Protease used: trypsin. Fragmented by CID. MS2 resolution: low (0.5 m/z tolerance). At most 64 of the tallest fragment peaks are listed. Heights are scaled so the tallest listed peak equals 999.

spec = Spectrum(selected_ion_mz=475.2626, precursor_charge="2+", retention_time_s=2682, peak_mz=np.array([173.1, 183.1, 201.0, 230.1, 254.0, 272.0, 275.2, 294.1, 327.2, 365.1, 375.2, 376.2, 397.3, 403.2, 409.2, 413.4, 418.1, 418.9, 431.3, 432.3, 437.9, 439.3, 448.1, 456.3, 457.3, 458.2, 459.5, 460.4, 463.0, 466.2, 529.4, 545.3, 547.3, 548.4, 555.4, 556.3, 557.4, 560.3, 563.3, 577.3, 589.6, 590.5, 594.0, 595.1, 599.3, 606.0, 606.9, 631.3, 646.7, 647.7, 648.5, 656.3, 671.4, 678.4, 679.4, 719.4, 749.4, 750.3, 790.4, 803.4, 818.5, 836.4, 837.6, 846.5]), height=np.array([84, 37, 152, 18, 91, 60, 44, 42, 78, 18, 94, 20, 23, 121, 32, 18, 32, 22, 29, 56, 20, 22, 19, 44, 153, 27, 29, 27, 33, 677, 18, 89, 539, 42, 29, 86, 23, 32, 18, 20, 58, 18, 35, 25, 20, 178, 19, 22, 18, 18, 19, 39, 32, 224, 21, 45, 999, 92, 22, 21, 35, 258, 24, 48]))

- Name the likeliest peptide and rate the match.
  LSAMPGVFK (prob. 99%)

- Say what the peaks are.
  749.4 -> y7 | 466.2 -> p-H2O 2+ | 547.3 -> y5 | 836.4 -> y8 | 678.4 -> y6 | 201.0 -> b2 | 403.2 -> b4 | 750.3 -> y7 isotope | 254.0 -> b3-H2O | 173.1 -> a2 | 294.1 -> y2 | 548.4 -> y5 isotope | 656.3 -> b7 | 183.1 -> b2-H2O | 837.6 -> y8 isotope | 679.4 -> y6 isotope | 803.4 -> b8